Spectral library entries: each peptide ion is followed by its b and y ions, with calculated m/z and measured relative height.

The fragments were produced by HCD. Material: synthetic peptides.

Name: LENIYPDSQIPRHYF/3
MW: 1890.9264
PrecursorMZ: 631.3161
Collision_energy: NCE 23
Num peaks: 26
166.086 1 y1
243.134 35 b2
329.150 2 y2
357.177 26 b3
360.185 1 y5(2+)
416.727 1 y6(2+)
466.208 1 y3
470.261 12 b4
524.272 5 y8(2+)
581.786 2 y9(2+)
622.310 3 y4
630.312 78 y10(2+)
633.324 6 b5
711.844 100 y11(2+)
719.362 12 y5
768.386 15 y12(2+)
782.399 1 b13(2+)
825.407 66 y13(2+)
832.446 1 y6
889.928 9 y14(2+)
960.505 1 y7
1047.537 1 y8
1060.495 1 b9
1162.564 1 y9
1259.617 6 y10
1422.680 1 y11

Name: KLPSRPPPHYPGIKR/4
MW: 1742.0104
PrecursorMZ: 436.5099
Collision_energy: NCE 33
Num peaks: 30
175.119 21 y1
237.163 1 y4(2+)
242.186 7 b2
285.690 52 y5(2+)
291.690 1 b5(2+)
303.214 3 y2
337.535 3 b9(3+)
339.239 1 b3
340.216 4 b6(2+)
367.221 9 y6(2+)
388.742 5 b7(2+)
416.298 3 y3
437.269 6 b8(2+)
468.933 1 y12(3+)
473.319 20 y4
484.277 3 y8(2+)
501.284 22 y13(3+)
505.798 14 b9(2+)
532.804 2 y9(2+)
538.979 3 y14(3+)
570.372 100 y5
581.330 3 y10(2+)
582.372 1 b5
587.330 1 b10(2+)
664.367 1 b12(2+)
702.897 2 y12(2+)
733.436 10 y6
751.423 3 y13(2+)
870.494 1 y7
967.547 1 y8

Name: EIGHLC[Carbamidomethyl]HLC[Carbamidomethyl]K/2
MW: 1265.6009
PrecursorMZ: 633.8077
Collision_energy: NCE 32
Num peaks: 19
147.113 100 y1
307.143 95 y2
420.228 33 y3
424.198 8 b7(2+)
437.214 21 b4
480.740 6 b8(2+)
484.234 48 y7(2+)
512.744 58 y8(2+)
550.298 13 b5
557.286 22 y4
560.755 18 b9(2+)
569.286 29 y9(2+)
710.329 7 b6
717.317 54 y5
830.401 59 y6
847.388 21 b7
960.472 7 b8
967.460 7 y7
1024.482 40 y8

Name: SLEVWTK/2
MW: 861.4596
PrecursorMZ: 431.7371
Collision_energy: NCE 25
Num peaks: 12
147.113 3 y1
201.123 31 b2
248.160 9 y2
330.166 5 b3
388.221 5 y6(2+)
429.234 1 b4
434.240 13 y3
533.308 20 y4
615.314 1 b5
662.351 100 y5
716.361 1 b6
775.435 3 y6

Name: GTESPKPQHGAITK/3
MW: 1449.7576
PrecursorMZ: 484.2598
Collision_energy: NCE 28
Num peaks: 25
147.113 7 y1
159.076 26 b2
248.160 10 y2
288.119 4 b3
313.685 7 y6(2+)
361.245 2 y3
375.151 5 b4
413.209 1 b8(2+)
426.240 14 y8(2+)
432.282 2 y4
481.738 5 b9(2+)
489.303 17 y5
490.288 14 y9(2+)
510.249 3 b10(2+)
538.814 68 y10(2+)
545.767 7 b11(2+)
582.330 100 y11(2+)
602.309 5 b12(2+)
626.362 10 y6
646.852 93 y12(2+)
652.833 4 b13(2+)
754.421 1 y7
825.410 6 b8
851.473 32 y8
979.568 1 y9

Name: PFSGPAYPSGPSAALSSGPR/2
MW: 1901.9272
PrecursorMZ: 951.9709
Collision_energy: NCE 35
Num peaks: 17
175.119 11 y1
245.128 12 b2
332.160 11 b3
389.182 11 b4
503.257 4 y5
557.272 9 b6
592.307 8 y13(2+)
687.378 6 y7
720.335 7 b7
845.448 3 y9
942.500 7 y10
999.522 8 y11
1086.554 8 y12
1183.607 100 y13
1346.670 12 y14
1417.707 6 y15
1514.760 9 y16